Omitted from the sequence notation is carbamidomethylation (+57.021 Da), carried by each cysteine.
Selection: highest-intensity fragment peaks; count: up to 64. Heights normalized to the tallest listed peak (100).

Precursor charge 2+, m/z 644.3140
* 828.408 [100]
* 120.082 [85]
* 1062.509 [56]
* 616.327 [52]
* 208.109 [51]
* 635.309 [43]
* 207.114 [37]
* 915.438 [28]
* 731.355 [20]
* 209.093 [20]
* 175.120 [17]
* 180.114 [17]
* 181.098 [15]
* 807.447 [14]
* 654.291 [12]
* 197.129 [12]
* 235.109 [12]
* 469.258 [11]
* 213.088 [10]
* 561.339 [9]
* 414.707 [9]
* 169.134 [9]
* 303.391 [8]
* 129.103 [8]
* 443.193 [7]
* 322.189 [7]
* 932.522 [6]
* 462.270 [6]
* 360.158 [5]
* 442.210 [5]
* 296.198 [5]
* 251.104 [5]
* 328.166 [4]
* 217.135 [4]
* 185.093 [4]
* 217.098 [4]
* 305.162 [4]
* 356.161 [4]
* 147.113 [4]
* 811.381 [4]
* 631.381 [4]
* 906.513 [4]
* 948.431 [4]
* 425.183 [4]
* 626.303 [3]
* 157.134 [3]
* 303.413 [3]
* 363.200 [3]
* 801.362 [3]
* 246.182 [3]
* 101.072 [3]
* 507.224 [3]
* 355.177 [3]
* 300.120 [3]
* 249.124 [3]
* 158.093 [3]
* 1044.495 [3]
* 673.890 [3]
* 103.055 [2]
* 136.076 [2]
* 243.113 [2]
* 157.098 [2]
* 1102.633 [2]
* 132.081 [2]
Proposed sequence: QPFSPDFFFR (99%)
Chemical formula: C64H82N14O15
Precursor mass error: +3.9 ppm
Neutral mass: 1286.613 Da
Order not shown by the fragments: Q1-P2
Peak assignments:
ion	m/z
a1	101.07
F immonium	120.08
int SP-28	157.10
y1-17	158.09
y1	175.12
int SP	185.09
int FS-28	207.11
b2-18	208.11
b2-17	209.09
int PD	213.09
int FS-18	217.10
int FS	235.11
int SPD	300.12
y2-17	305.16
y2	322.19
b3-18	355.18
b3-17	356.16
int PDF	360.16
y6(2+)	414.71
b4-18	442.21
b4-17	443.19
y3	469.26
int PDFF	507.22
y4	616.33
precursor-18(2+)	635.31
b6-18	654.29
y5	731.36
b7-18	801.36
y6-17	811.38
y6	828.41
y7	915.44
b8-18	948.43
y8-18	1044.50
y8	1062.51
Apparently also in the isolation window: VSSIDVLDAVGSNIVVSTR, 3+, precursor 644.36. Ions: y3 363.20, y4 462.27, y5 561.34, y9 932.52, y11 1102.63

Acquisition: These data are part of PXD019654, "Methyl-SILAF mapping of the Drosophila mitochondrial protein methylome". The sample derives from Drosophila melanogaster. The proteins had been digested by trypsin. The technique used to fragment the peptides was HCD.